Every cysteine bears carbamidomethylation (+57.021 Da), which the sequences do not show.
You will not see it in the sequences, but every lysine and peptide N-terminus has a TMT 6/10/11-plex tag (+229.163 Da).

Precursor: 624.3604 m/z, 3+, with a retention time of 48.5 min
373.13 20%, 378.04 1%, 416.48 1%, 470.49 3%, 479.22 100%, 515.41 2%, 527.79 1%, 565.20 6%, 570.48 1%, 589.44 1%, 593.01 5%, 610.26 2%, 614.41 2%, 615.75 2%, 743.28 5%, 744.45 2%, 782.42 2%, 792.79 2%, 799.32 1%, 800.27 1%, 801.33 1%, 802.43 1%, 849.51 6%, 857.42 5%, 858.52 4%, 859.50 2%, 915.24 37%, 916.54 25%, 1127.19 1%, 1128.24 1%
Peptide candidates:
1. GEVVEGDPDKVLR	0.99
Modified residues: only the fixed ones | Chemical formula: C76[13C]8H141N19[15N]2O26 | Error: +1.5 ppm | Share of listed intensity explained: 70% | Measured neutral mass: 1870.059 Da | Order not fixed by the main ion series: G1-E5, G6-D7, P8-D9, K10-R13
Ion assignments:
y4^2+	373.13
y6^2+	479.22
y8^2+	565.20
b5	743.28
b6-H2O	782.42
b7	915.24

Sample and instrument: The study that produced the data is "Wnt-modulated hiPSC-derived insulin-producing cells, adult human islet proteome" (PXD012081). Sampled organism(s): Homo sapiens. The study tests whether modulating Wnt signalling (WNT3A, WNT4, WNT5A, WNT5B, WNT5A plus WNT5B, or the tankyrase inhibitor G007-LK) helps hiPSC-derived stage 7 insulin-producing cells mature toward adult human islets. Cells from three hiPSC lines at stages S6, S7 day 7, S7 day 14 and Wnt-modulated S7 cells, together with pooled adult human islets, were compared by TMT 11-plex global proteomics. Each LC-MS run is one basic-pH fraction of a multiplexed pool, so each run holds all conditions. Experimental condition: run type: fraction series; material: hiPSC-derived pancreatic endocrine cells and adult pancreatic islets (mixed in TMT pool); extract: basic pH reversed-phase peptide fraction. Cleavage enzyme: trypsin. Fragmentation was carried out by CID, with Orbitrap Fusion as the instrument. Fragment m/z values are accurate only to about 0.5.